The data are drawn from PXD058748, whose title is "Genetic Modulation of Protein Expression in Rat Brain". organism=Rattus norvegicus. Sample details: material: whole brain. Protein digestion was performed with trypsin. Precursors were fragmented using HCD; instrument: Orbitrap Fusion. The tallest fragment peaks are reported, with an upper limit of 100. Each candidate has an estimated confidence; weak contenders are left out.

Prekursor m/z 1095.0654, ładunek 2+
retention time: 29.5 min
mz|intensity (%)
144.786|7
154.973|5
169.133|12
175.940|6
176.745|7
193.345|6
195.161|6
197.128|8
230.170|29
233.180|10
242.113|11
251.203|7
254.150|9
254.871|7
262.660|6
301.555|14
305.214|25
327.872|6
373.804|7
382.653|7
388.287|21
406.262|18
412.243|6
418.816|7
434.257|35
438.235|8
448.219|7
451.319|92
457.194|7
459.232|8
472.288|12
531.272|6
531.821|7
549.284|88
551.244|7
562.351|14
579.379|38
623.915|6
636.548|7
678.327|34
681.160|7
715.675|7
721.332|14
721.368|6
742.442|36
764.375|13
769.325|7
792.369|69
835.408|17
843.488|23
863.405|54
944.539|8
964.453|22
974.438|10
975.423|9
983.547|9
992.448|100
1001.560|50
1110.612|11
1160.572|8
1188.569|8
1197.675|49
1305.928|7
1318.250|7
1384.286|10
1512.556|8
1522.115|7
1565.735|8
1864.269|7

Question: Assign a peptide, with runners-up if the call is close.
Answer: (+304.21)-EDENAEPVGTTYQK(+304.21), very strong, 99%

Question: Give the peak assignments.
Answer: y1 451.319 | y2 579.379 | y3 742.442 | y4 843.488 | y5 944.539 | y6 1001.560 | y8 1197.675 | b1 434.257 | b2 549.284 | b3 678.327 | b4 792.369 | b5 863.405 | b6 992.448 | b8 1188.569 | y2-NH3 562.351 | y6-H2O 983.547 | b2-H2O 531.272 | b6-H2O 974.438 | b6-NH3 975.423 | a1 406.262 | a4 764.375 | a5 835.408 | a6 964.453 | a8 1160.572 | internal-PV-CO 169.133 | internal-PV 197.128 | internal-PVG 254.150 | intact tag 305.214

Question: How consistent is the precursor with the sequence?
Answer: The computed m/z is 1095.0645; the error is therefore +0.8 ppm.